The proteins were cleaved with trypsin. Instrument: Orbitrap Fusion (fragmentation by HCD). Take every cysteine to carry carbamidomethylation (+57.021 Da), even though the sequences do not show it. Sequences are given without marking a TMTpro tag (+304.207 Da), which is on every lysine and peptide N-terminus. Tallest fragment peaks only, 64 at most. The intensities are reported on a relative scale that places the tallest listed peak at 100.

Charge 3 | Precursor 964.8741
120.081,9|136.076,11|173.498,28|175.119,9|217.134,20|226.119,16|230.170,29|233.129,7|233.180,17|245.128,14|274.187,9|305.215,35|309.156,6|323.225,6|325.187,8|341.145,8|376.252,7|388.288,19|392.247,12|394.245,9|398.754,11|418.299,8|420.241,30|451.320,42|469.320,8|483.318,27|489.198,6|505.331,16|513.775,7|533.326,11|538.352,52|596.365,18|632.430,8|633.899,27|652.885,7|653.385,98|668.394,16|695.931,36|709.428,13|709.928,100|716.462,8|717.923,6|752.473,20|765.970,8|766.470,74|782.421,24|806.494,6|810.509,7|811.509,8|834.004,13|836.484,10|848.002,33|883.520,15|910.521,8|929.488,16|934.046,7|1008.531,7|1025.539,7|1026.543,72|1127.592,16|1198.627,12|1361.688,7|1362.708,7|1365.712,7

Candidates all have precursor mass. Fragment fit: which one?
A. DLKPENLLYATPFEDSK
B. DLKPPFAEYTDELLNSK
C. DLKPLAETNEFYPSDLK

A: DLKPENLLYATPFEDSK.

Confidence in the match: near certain
Interpreted peaks: 709.928 b7++, 653.385 y3, 766.470 b8++, 1026.543 y6, 538.352 y2, 451.320 y1, 305.215 whole tag, 848.002 b9++, 420.241 b1, 483.318 b3++, 782.421 y4, 217.134 internal PF-CO, 596.365 b5++, 1127.592 y7, 929.488 y5, 505.331 a2, 883.520 b10++, 245.128 internal PF, 1198.627 y8, 392.247 a1, 533.326 b2, 136.076 imm Y, 120.081 imm F, 341.145 internal PEN, 1008.531 y6-H2O, 513.775 y6++, 1361.688 y9, 934.046 b11++, 489.198 internal PFED